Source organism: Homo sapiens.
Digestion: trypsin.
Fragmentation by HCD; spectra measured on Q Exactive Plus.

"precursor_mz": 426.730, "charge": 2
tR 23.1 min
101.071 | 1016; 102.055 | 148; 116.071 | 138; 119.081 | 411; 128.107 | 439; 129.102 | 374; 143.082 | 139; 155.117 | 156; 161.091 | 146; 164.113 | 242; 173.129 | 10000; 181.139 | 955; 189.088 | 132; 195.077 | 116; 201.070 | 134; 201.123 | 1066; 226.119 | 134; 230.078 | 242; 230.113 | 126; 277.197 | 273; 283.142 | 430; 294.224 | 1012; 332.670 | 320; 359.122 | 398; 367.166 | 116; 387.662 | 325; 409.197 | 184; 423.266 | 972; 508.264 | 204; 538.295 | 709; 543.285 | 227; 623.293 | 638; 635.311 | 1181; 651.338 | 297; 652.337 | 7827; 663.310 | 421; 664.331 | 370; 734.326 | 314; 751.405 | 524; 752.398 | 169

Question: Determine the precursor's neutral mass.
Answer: The m/z less the proton mass (1.00728), all multiplied by 2, is 851.445 Da.

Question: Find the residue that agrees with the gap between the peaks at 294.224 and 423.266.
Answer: The residue mass of glutamate (E) is 129.043, which matches the gap of 129.042.

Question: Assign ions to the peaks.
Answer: [(181.14, "y1"), (294.22, "y2"), (423.27, "y3"), (538.30, "y4"), (652.34, "y5"), (751.41, "y6"), (201.12, "b2"), (164.11, "y1-NH3"), (277.20, "y2-NH3"), (635.31, "y5-NH3"), (173.13, "a2"), (230.08, "ND internal"), (359.12, "NDE internal"), (102.06, "immonium E")]

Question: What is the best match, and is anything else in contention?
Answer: TVNDELR[Label:13C(6)]
Probability correct: 99%
Other possibilities: n/a

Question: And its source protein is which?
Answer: Protein EFR3 homolog A (EFR3A, Q14156), residues 179 to 185.

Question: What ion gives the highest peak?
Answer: m/z 173.129 = a2; the first 2 residues (TV), charge 1+, minus CO.

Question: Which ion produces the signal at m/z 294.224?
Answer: Peak at m/z 294.224, assigned y2: the last 2 residues (LR), charge 1+.